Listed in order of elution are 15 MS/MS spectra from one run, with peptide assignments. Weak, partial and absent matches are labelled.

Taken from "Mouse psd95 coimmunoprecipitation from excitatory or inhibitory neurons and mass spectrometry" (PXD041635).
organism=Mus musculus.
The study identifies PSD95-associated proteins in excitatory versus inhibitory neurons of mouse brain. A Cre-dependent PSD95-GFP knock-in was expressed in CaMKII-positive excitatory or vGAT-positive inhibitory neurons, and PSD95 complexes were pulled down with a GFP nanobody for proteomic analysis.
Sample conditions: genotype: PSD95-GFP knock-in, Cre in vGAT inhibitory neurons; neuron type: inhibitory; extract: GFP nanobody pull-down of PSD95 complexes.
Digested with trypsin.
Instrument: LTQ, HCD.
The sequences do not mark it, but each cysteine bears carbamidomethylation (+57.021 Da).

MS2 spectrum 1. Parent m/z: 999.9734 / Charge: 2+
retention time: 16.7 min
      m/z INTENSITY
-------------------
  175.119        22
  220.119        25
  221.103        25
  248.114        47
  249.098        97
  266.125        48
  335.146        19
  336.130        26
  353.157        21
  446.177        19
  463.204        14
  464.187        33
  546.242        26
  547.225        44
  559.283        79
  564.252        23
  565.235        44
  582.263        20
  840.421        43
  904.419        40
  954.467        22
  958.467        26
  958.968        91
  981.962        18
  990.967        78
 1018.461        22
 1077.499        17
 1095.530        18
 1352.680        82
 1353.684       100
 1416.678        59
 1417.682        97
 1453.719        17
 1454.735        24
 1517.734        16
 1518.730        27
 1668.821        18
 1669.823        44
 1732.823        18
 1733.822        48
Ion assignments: 175.119 (y1); 559.283 (y5); 904.419 (y8); 1018.461 (y9); 1416.678 (y13); 1517.734 (y14); 1732.823 (y16); 266.125 (b2); 353.157 (b3); 582.263 (b5); 840.421 (y8-CH4SO); 954.467 (y9-CH4SO); 1352.680 (y13-CH4SO); 1453.719 (y14-CH4SO); 1668.821 (y16-CH4SO); 248.114 (b2-H2O); 249.098 (b2-NH3); 335.146 (b3-H2O); 336.130 (b3-NH3); 463.204 (b4-H2O); 464.187 (b4-NH3); 564.252 (b5-H2O); 565.235 (b5-NH3); 1077.499 (b10-NH3); 1353.684 (y13-CH4SO 13C); 1417.682 (y13 13C); 1518.730 (y14 13C); 1669.823 (y16-CH4SO 13C); 1733.822 (y16 13C)
Interpretation: QHSQTPSTLNPTM[+15.9949]PASER isolated at M+1 [85%]; else anything else [15%]
Bonds covered: 8 of 17; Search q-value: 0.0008; Precursor neutral mass: 1997.932 Da (M+1 peak)

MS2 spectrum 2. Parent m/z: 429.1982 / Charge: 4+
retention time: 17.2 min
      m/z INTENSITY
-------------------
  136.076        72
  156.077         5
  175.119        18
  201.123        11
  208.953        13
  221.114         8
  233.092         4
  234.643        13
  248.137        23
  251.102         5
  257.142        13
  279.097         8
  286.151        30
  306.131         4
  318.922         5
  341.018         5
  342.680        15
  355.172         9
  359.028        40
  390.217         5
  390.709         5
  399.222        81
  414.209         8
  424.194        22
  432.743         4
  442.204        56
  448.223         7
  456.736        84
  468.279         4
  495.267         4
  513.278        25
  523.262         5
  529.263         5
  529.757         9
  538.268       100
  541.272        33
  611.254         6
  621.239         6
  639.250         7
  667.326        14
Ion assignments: 175.119 (y1); 468.279 (y3); 234.643 (y3^2); 342.680 (y5^2); 399.222 (y6^2); 456.736 (y7^2); 538.268 (y8^2); 286.151 (b2); 639.250 (b5); 667.326 (y5-NH3); 390.217 (y6-H2O^2); 390.709 (y6-NH3^2); 448.223 (y7-NH3^2); 529.263 (y8-H2O^2); 529.757 (y8-NH3^2); 355.172 (b3-H3PO4); 442.204 (b4-H3PO4); 541.272 (b5-H3PO4); 621.239 (b5-H2O); 611.254 (a5); 201.123 (internal IS); 251.102 (internal YD-CO); 279.097 (internal YD); 136.076 (Y immonium)
Interpretation: RES[+79.9663]SVYDISEHRR [85%]; else RESS[+79.9663]VYDISEHRR [10%]
Too few site-determining ions to place the modification firmly.
Bonds covered: 7 of 12; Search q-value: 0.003; Precursor neutral mass: 1712.764 Da

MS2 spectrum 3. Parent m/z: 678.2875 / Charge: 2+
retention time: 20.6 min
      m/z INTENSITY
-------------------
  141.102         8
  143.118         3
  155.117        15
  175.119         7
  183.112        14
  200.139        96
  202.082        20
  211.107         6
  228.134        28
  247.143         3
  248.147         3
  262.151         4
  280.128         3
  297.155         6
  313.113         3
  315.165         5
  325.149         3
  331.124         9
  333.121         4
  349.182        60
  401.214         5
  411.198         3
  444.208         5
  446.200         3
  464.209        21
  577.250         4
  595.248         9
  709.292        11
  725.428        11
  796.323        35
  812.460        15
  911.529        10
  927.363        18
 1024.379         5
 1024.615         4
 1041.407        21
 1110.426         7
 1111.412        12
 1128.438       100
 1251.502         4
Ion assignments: 175.119 (y1); 262.151 (y2); 349.182 (y3); 464.209 (y4); 595.248 (y5); 709.292 (y6); 796.323 (y7); 927.363 (y8); 1041.407 (y9); 1128.438 (y10); 228.134 (b2); 315.165 (b3); 446.200 (y4-H2O); 1024.379 (y9-NH3); 1110.426 (y10-H2O); 1111.412 (y10-NH3); 211.107 (b2-NH3); 297.155 (b3-H2O); 411.198 (b4-H2O); 200.139 (a2); 202.082 (internal SN); 333.121 (internal SNM)
Interpretation: NISNMSNMN[+0.9840]SSR [99%]
Bonds covered: 10 of 11; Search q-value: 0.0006; Precursor neutral mass: 1354.560 Da

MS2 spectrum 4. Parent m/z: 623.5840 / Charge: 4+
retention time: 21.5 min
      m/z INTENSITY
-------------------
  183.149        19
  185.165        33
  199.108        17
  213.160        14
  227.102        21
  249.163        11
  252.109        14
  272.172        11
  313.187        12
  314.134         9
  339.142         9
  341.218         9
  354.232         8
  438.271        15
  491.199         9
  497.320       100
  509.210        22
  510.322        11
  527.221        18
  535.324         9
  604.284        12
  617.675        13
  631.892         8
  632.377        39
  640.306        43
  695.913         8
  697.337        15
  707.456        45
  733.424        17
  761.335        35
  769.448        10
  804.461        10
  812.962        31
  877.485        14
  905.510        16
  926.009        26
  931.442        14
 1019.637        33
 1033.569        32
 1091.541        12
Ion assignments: 272.172 (y2); 497.320 (y4); 249.163 (y4^2); 707.456 (y6); 354.232 (y6^2); 1019.637 (y9); 510.322 (y9^2); 695.913 (y12^2); 769.448 (y13^2); 812.962 (y14^2); 877.485 (y15^2); 926.009 (y16^2); 617.675 (y16^3); 252.109 (b3); 339.142 (b4); 527.221 (b6); 640.306 (b7); 509.210 (b6-H2O); 199.108 (internal PE-CO); 227.102 (internal PE); 313.187 (internal KPS); 314.134 (internal PES)
Interpretation: GGHSSTLPESFENKPSKPIPKPR isolated at M+1 [99%]
Bonds covered: 12 of 22; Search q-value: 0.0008; Precursor neutral mass: 2490.307 Da (M+1 peak)

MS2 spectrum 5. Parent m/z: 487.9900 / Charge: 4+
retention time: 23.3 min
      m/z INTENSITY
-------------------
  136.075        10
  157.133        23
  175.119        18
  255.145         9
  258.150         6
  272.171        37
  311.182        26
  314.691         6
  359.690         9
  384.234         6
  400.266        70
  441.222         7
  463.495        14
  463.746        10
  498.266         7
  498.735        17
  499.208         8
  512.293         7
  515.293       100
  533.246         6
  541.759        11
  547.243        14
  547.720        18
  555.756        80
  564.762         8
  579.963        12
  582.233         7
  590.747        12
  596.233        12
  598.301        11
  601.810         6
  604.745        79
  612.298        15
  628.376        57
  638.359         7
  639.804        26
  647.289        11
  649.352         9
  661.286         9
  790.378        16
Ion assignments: 175.119 (y1); 272.171 (y2); 400.266 (y3); 515.293 (y4); 258.150 (y4^2); 628.376 (y5); 314.691 (y5^2); 384.234 (b3); 512.293 (b4); 649.352 (b5); 547.720 (b8^2); 604.745 (b9^2); 661.286 (b10^2); 255.145 (y2-NH3); 498.266 (y4-NH3); 601.810 (y10-H3PO4^2); 359.690 (b6-H3PO4^2); 441.222 (b7-H3PO4^2); 498.735 (b8-H3PO4^2); 555.756 (b9-H3PO4^2); 596.233 (b9-NH3^2); 612.298 (b10-H3PO4^2); 463.495 (precursor-H3PO4^4); 136.075 (Y immonium); 463.746 (precursor-H3PO4^4 13C)
Interpretation: INRQHS[+79.9663]YDNILDKPR [99%]
Bonds covered: 10 of 14; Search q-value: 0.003; Precursor neutral mass: 1947.931 Da

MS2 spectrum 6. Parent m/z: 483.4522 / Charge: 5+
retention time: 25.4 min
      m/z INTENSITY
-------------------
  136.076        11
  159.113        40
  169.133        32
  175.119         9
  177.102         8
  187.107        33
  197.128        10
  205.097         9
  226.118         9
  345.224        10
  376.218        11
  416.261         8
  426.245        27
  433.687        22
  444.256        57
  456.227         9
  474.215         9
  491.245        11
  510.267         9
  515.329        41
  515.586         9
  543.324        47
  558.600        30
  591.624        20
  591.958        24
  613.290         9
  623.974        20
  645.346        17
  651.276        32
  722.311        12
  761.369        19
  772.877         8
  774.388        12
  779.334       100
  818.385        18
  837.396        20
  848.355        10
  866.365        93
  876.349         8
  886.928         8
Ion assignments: 175.119 (y1); 345.224 (y3); 645.346 (y5); 774.388 (y6); 456.227 (y7^2); 772.877 (y13^2); 515.586 (y13^3); 837.396 (y14^2); 558.600 (y14^3); 886.928 (y15^2); 591.624 (y15^3); 623.974 (y16^3); 444.256 (b4); 543.324 (b5); 426.245 (b4-H2O); 416.261 (a4); 515.329 (a5); 136.076 (Y immonium); 591.958 (y15^3 13C)
Interpretation: RTVSVPVEGRPHGEHEYHLGR isolated at M+1 [99%]
Bonds covered: 10 of 20; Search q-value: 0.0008; Precursor neutral mass: 2412.225 Da (M+1 peak)

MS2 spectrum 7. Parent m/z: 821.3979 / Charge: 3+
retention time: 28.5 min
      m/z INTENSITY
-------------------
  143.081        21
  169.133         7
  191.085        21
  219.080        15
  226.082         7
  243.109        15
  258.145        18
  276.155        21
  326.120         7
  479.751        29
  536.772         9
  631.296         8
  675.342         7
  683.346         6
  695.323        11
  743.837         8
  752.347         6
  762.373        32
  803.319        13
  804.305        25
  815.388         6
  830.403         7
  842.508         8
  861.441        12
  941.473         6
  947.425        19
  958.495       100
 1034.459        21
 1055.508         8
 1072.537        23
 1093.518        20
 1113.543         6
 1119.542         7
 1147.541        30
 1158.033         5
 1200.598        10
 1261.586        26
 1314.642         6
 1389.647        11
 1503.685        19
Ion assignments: 276.155 (y2); 675.342 (y5); 762.373 (y6); 861.441 (y7); 958.495 (y8); 479.751 (y8^2); 1072.537 (y9); 536.772 (y9^2); 1200.598 (y10); 1314.642 (y11); 815.388 (y14^2); 219.080 (b2); 947.425 (b8); 1034.459 (b9); 1147.541 (b10); 1261.586 (b11); 631.296 (b11^2); 1389.647 (b12); 695.323 (b12^2); 1503.685 (b13); 752.347 (b13^2); 1093.518 (b19^2); 1158.033 (b20^2); 258.145 (y2-H2O); 941.473 (y8-NH3); 1055.508 (y9-NH3); 1113.543 (y19-NH3^2); 743.837 (b13-NH3^2); 191.085 (a2); 1119.542 (a10); 243.109 (internal NQ); 683.346 (internal PVSQRD)
Interpretation: SMESLRQDSLNQNPVSQRDEK isolated at M+1 [99%]
Bonds covered: 13 of 20; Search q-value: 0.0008; Precursor neutral mass: 2461.172 Da (M+1 peak)

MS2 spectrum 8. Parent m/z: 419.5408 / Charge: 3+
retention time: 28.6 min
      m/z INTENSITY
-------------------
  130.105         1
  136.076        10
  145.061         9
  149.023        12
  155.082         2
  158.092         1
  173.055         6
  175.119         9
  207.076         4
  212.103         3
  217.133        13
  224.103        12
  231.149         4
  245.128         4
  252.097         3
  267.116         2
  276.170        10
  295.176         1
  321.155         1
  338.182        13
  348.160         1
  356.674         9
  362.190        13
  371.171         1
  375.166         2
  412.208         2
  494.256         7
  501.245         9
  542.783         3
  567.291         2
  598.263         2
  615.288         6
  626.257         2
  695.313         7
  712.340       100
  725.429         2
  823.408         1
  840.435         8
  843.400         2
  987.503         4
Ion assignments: 175.119 (y1); 338.182 (y2); 501.245 (y3); 615.288 (y4); 712.340 (y5); 356.674 (y5^2); 840.435 (y6); 987.503 (y7); 494.256 (y7^2); 542.783 (y8^2); 362.190 (y8^3); 173.055 (b2); 158.092 (y1-NH3); 321.155 (y2-NH3); 598.263 (y4-NH3); 695.313 (y5-NH3); 348.160 (y5-NH3^2); 823.408 (y6-NH3); 412.208 (y6-NH3^2); 252.097 (b3-H2O); 145.061 (a2); 155.082 (internal GP); 212.103 (internal PN); 217.133 (internal PF-CO); 245.128 (internal PF); 276.170 (internal FK); 375.166 (internal PNY); 136.076 (Y immonium)
Interpretation: N[+0.9840]GPFKPNYYR [98%]
Bonds covered: 8 of 9; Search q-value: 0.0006; Precursor neutral mass: 1255.601 Da

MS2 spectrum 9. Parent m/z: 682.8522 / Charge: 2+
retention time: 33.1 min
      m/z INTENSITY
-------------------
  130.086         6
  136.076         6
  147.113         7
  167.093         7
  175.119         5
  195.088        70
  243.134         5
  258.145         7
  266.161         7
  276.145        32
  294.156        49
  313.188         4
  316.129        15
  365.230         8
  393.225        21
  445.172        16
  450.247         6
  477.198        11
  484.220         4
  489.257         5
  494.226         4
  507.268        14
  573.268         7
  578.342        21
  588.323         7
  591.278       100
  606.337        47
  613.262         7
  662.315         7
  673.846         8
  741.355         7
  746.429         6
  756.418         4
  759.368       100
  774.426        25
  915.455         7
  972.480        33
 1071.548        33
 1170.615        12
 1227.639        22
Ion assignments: 147.113 (y1); 494.226 (y3); 591.278 (y4); 662.315 (y5); 759.368 (y6); 915.455 (y8); 972.480 (y9); 1071.548 (y10); 1170.615 (y11); 1227.639 (y12); 195.088 (b2); 294.156 (b3); 393.225 (b4); 450.247 (b5); 507.268 (b6); 606.337 (b7); 774.426 (b9); 130.086 (y1-NH3); 258.145 (y2-H2O); 477.198 (y3-NH3); 573.268 (y4-H2O); 741.355 (y6-H2O); 276.145 (b3-H2O); 489.257 (b6-H2O); 588.323 (b7-H2O); 756.418 (b9-H2O); 167.093 (a2); 266.161 (a3); 365.230 (a4); 578.342 (a7); 746.429 (a9); 673.846 (precursor-H2O^2); 313.188 (internal GVVG); 316.129 (internal PW[+31.9898]); 445.172 (internal PW[+31.9898]E); 484.220 (internal PAPW[+31.9898]); 613.262 (internal PAPW[+31.9898]E)
Interpretation: HGVVGGVPAPW[+31.9898]EK [90%]
Bonds covered: 11 of 12; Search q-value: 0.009; Precursor neutral mass: 1363.690 Da

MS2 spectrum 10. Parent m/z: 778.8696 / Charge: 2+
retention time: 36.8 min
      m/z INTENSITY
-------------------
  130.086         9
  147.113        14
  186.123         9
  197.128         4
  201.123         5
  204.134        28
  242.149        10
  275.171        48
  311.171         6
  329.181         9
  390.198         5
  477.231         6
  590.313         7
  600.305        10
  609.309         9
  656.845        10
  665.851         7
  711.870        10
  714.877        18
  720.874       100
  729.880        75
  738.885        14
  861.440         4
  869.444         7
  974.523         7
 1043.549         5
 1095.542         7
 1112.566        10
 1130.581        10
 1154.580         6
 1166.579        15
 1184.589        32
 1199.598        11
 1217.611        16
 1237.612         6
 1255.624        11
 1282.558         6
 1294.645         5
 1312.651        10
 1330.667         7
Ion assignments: 147.113 (y1); 204.134 (y2); 275.171 (y3); 390.198 (y4); 477.231 (y5); 590.313 (y6); 861.440 (y8); 974.523 (y9); 242.149 (b3); 329.181 (b4); 1282.558 (b12); 130.086 (y1-NH3); 186.123 (y2-H2O); 1043.549 (y10-H3PO4); 1130.581 (y11-H3PO4); 1217.611 (y12-H3PO4); 609.309 (y12-H3PO4^2); 665.851 (y13-H3PO4^2); 311.171 (b4-H2O); 869.444 (b9-H3PO4); 1184.589 (b12-H3PO4); 1255.624 (b13-H3PO4); 1312.651 (b14-H3PO4); 729.880 (precursor-H3PO4^2); 201.123 (internal LS)
Interpretation: GALSSS[+79.9663]LRDLSDAGK [85%]; else GALSS[+79.9663]SLRDLSDAGK [15%]
Too few site-determining ions to place the modification firmly.
Bonds covered: 10 of 14; Precursor neutral mass: 1555.725 Da

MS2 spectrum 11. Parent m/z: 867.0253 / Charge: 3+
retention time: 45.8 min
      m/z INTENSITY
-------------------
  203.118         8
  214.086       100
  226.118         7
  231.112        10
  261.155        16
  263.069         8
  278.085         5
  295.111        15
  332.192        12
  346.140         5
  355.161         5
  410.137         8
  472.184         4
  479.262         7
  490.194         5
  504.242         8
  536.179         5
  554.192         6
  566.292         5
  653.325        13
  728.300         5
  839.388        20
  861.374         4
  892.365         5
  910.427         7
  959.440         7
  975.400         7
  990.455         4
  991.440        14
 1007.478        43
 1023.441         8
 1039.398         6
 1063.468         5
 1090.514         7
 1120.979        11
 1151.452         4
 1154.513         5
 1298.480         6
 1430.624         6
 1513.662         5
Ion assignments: 261.155 (y2); 332.192 (y3); 479.262 (y4); 566.292 (y5); 653.325 (y6); 839.388 (y8); 910.427 (y9); 1007.478 (y10); 504.242 (y10^2); 1023.441 (y18^2); 295.111 (b2); 410.137 (b3); 554.192 (b5); 990.455 (y10-NH3); 231.112 (b2-CH4SO); 346.140 (b3-CH4SO); 490.194 (b5-CH4SO); 536.179 (b5-H2O); 226.118 (internal PAG); 263.069 (internal M[+15.9949]D); 355.161 (internal PAGE)
Interpretation: FM[+15.9949]DGSPYAHM[+31.9898]FEMPAGESSFANK [50%]; else FM[+15.9949]DGSPYAHMFEM[+31.9898]PAGESSFANK [30%]; else anything else [20%]
Too few site-determining ions to place the modification firmly.
Precursor neutral mass: 2598.054 Da

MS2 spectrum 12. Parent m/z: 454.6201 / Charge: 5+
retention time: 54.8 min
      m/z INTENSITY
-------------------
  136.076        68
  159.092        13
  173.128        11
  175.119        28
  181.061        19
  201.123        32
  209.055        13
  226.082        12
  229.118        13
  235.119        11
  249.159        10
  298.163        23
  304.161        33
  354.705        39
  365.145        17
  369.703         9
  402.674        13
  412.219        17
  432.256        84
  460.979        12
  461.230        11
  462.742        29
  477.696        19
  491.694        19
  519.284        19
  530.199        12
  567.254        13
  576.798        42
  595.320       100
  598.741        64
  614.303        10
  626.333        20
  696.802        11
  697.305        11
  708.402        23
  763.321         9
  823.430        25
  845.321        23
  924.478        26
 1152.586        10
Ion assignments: 175.119 (y1); 304.161 (y2); 432.256 (y3); 595.320 (y4); 298.163 (y4^2); 708.402 (y5); 354.705 (y5^2); 823.430 (y6); 412.219 (y6^2); 924.478 (y7); 462.742 (y7^2); 519.284 (y8^2); 1152.586 (y9); 576.798 (y9^2); 626.333 (y10^2); 614.303 (y14^3); 226.082 (b2-H2O); 201.123 (internal DL-CO); 229.118 (internal DL); 235.119 (internal PH); 136.076 (Y immonium); 159.092 (W immonium)
Interpretation: ENSPHWEHVDLTDIYKER isolated at M+1 [99%]
Bonds covered: 11 of 17; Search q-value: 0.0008; Precursor neutral mass: 2268.064 Da (M+1 peak)

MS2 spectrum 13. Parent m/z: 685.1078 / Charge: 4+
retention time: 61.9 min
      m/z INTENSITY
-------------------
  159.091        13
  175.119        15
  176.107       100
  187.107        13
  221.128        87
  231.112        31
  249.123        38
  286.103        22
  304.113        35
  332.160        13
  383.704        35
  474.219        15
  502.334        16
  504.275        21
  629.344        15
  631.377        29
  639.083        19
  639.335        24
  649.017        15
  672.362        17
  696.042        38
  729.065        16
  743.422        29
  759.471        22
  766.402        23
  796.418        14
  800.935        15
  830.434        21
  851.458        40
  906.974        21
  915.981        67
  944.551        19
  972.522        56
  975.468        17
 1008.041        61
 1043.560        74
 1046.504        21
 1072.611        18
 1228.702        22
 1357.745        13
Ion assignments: 175.119 (y1); 502.334 (y4); 631.377 (y5); 759.471 (y6); 944.551 (y8); 1072.611 (y9); 1228.702 (y11); 1357.745 (y12); 743.422 (y13^2); 800.935 (y14^2); 851.458 (y15^2); 915.981 (y16^2); 972.522 (y17^2); 1008.041 (y18^2); 672.362 (y18^3); 1043.560 (y19^2); 696.042 (y19^3); 729.065 (y20^3); 796.418 (y22^3); 249.123 (b2); 906.974 (y16-H2O^2); 231.112 (b2-H2O); 332.160 (b3-H2O); 221.128 (a2); 286.103 (internal TSD-H2O); 304.113 (internal TSD); 474.219 (internal ETDK)
Interpretation: FTTSDVAAIETDKEGVQNAKEILTR isolated at M+1 [99%]
Bonds covered: 18 of 24; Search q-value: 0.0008; Precursor neutral mass: 2736.402 Da (M+1 peak)

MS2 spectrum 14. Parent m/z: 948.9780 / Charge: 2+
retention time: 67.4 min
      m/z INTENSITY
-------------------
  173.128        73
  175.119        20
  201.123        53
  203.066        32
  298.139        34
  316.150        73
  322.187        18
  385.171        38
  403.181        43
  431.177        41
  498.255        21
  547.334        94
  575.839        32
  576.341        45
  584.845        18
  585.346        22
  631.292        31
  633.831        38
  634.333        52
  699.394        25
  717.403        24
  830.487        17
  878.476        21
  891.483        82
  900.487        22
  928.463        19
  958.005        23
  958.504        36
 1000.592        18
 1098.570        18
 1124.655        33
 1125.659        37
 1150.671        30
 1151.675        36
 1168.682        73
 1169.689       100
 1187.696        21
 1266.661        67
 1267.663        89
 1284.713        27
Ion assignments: 175.119 (y1); 322.187 (y2); 547.334 (y4); 928.463 (y7); 1098.570 (y9); 1266.661 (y11); 633.831 (y11^2); 201.123 (b2); 316.150 (b3); 403.181 (b4); 631.292 (b6); 717.403 (y6-H3PO4); 830.487 (y7-H3PO4); 1000.592 (y9-H3PO4); 1168.682 (y11-H3PO4); 584.845 (y11-H3PO4^2); 298.139 (b3-H2O); 385.171 (b4-H2O); 498.255 (b5-H2O); 173.128 (a2); 203.066 (internal DS); 431.177 (internal DSLD); 585.346 (y11-H3PO4^2 13C); 634.333 (y11^2 13C); 1169.689 (y11-H3PO4 13C); 1267.663 (y11 13C)
Interpretation: SLDSLDPAGLLTS[+79.9663]PKFR [95%]
Bonds covered: 9 of 16; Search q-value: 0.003; Precursor neutral mass: 1895.941 Da

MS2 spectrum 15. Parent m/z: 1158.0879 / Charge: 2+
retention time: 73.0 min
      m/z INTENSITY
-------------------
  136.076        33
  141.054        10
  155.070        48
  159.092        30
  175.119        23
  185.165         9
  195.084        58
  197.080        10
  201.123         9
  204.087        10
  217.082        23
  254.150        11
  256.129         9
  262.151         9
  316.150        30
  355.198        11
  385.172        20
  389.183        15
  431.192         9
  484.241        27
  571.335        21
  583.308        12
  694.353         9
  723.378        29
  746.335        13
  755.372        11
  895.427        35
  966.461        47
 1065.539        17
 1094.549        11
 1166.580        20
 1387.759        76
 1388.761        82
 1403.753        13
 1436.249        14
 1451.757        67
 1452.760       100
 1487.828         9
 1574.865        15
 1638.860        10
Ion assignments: 175.119 (y1); 262.151 (y2); 694.353 (y6); 1094.549 (y10); 1451.757 (y13); 217.082 (b2); 316.150 (b3); 1387.759 (y13-CH4SO); 746.335 (b7-H2O); 1388.761 (y13-CH4SO 13C); 1452.760 (y13 13C)
Interpretation: SEVVDFSVPFIETGISVM[+15.9949]VSR isolated at M+1 [90%]
Bonds covered: 7 of 20; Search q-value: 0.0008; Precursor neutral mass: 2314.161 Da (M+1 peak)